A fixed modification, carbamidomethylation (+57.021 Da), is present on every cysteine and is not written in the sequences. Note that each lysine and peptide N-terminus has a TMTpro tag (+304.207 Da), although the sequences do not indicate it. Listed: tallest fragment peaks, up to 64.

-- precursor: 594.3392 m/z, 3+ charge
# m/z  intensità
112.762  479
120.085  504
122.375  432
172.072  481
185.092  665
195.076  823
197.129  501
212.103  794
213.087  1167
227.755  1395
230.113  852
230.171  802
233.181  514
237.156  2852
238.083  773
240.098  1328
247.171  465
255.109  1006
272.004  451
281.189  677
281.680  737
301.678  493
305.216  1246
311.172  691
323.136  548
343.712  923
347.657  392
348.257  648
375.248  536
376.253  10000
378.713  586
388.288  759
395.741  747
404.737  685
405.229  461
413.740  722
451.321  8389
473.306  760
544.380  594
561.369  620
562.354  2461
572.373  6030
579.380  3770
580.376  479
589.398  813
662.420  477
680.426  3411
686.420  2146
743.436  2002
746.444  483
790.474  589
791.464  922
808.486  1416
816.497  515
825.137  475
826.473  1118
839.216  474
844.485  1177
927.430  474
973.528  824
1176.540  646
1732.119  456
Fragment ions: 451.321 -> y1 +K, 579.380 -> y2 +Q, 680.426 -> y3 +T, 808.486 -> y4 +Q, 376.253 -> b1 +A, 473.306 -> b2 +P, 572.373 -> b3 +V, 686.420 -> b4 +N, 743.436 -> b5 +G, 844.485 -> b6 +T, 973.528 -> b7 +E, 561.369 -> y2-H2O, 562.354 -> y2-NH3, 281.680 -> y2-NH3^2, 662.420 -> y3-H2O, 790.474 -> y4-H2O, 791.464 -> y4-NH3, 395.741 -> y4-H2O^2, 826.473 -> b6-H2O, 348.257 -> a1, 544.380 -> a3, 172.072 -> internal NG, 197.129 -> internal PV, 212.103 -> internal QT-H2O, 230.113 -> internal QT, 311.172 -> internal PVN, 305.216 -> tag ion
Call: APVNGTEQTQK [confident]
Modifications: only the fixed ones
Calculated monoisotopic mass: 1779.9976 Da
Bonds covered: 10 of 10
Protein's organism: Homo sapiens

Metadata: The sample under study is from Homo sapiens. Sample details: material: cells. Cleaved with trypsin. Acquired with HCD fragmentation.